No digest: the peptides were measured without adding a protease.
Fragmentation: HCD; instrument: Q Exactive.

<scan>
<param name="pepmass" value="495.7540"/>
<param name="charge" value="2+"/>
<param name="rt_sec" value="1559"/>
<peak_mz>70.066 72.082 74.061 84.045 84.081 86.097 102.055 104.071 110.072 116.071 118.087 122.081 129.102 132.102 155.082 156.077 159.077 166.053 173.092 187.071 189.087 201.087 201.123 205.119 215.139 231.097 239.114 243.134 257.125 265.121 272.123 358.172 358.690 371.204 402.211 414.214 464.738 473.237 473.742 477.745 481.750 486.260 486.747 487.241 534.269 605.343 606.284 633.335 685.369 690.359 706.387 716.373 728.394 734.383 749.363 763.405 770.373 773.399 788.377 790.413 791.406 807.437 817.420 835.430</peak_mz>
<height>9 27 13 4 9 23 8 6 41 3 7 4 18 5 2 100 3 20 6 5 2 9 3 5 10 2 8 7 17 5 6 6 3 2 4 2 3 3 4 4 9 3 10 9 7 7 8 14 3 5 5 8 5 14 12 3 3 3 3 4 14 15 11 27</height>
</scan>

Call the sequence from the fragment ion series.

The precursor sits at m/z 495.7540 with charge 2+, so the neutral mass is 989.493 Da.

y ladder as read from the C-terminus, with water plus a proton (19.018) as the base:
y1 156.077: +137.059 = H
y2 257.125: +101.048 = T
y3 358.172: +101.047 = T
Last y -> MH+ (whole peptide): 632.33 = an unread stretch

Take a proton (1.007) as the start and read the b series from the N-terminus:
b? 371.204: +370.197 = an unread stretch
b? 534.269: +163.065 = Y
b? 633.335: +99.066 = V
b? 734.383: +101.048 = T
b? 835.430: +101.047 = T
From the final b ion to the whole peptide (MH+ minus water): 137.06 = H

Combined: [370.197 Da]YVTTH. These steps give only the mass of each gap.

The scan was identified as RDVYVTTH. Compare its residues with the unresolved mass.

- RDV: calculated 370.196, observed 370.197
The whole peptide comes to 989.493 Da, against 989.493 measured.

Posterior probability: 98%
Explained peaks: 72.082 -> imm(V), 74.061 -> imm(T), 110.072 -> imm(H), 156.077 -> y1, 201.123 -> int. VT, 239.114 -> y2-H2O, 257.125 -> y2, 358.172 -> y3, 358.690 -> b6-H2O^2, 371.204 -> b3, 486.747 -> precursor-H2O^2, 487.241 -> precursor-NH3^2, 534.269 -> b4, 605.343 -> a5, 633.335 -> b5, 706.387 -> a6, 716.373 -> b6-H2O, 734.383 -> b6, 807.437 -> a7, 817.420 -> b7-H2O, 835.430 -> b7